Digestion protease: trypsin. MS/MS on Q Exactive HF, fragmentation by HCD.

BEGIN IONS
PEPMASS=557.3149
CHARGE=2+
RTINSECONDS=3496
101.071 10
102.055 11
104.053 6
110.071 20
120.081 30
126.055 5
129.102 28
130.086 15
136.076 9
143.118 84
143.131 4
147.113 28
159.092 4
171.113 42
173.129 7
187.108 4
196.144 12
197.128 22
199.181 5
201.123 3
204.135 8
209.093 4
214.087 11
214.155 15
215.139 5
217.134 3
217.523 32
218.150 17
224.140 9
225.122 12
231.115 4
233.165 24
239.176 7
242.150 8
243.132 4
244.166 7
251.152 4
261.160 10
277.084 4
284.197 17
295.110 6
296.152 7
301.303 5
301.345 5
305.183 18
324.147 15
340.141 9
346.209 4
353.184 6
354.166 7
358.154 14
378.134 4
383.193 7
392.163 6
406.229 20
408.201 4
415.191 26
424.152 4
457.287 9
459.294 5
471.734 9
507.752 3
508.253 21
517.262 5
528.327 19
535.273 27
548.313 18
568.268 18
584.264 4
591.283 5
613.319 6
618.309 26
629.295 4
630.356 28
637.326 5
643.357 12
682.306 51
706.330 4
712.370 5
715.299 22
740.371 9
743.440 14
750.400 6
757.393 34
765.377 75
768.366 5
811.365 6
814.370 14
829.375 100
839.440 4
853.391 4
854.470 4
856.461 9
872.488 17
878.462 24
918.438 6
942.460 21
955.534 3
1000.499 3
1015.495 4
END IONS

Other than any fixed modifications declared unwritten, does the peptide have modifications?
No, none.

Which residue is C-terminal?
That is lysine (K).

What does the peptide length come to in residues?
It has 10 residues.

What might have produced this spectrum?
1) QLELGNLQAK, 99%

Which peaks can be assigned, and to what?
147.113 is y1, 218.150 is y2, 346.209 is y3, 459.294 is y4, 630.356 is y6, 743.440 is y7, 872.488 is y8, 242.150 is b2, 129.102 is y1-H2O, 130.086 is y1-NH3, 201.123 is y2-NH3, 854.470 is y8-H2O, 224.140 is b2-H2O, 225.122 is b2-NH3, 353.184 is b3-H2O, 354.166 is b3-NH3, 637.326 is b6-H2O, 101.071 is a1, 214.155 is a2, 548.313 is precursor-H2O^2, 102.055 is immonium E